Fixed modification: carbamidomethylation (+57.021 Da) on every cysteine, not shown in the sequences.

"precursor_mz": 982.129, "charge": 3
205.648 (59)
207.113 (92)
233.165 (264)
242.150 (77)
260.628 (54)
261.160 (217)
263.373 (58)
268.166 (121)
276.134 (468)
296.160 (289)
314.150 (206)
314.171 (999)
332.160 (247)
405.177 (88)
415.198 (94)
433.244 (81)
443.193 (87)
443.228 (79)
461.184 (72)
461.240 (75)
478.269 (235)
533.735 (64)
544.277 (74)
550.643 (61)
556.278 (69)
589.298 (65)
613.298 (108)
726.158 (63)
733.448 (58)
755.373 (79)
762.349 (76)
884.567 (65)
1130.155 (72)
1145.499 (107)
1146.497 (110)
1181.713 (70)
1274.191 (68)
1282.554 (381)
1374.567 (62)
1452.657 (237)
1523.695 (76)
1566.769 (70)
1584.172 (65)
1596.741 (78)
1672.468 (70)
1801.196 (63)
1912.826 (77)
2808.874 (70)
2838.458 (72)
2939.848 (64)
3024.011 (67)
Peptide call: EALFQPSFLGMEAAGIHETCYNSIMK
Estimated confidence: high
Molecular formula: C130H198N32O40S3
Calculated monoisotopic mass: 2943.3605 Da
Share of listed intensity explained: 66%
Measured neutral mass: 2943.365 Da
Specificity: one end was not made by the enzyme
Fragment matches: 233.165 -> internal LF-CO, 242.150 -> internal AGI, 261.160 -> internal LF, 276.134 -> internal FQ, 296.160 -> b3-H2O+, 314.150 -> internal PSF-H2O, 314.171 -> b3+, 332.160 -> internal PSF, 433.244 -> a4+, 443.228 -> b4-H2O+, 461.240 -> b4+, 478.269 -> y4+, 589.298 -> b5+, 755.373 -> y6+, 762.349 -> y13++, 1145.499 -> y9+, 1146.497 -> y9+ 13C, 1282.554 -> y10+, 1452.657 -> y12+, 1523.695 -> y13+

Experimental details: Digestion of the proteins employed trypsin. Run on Q Exactive.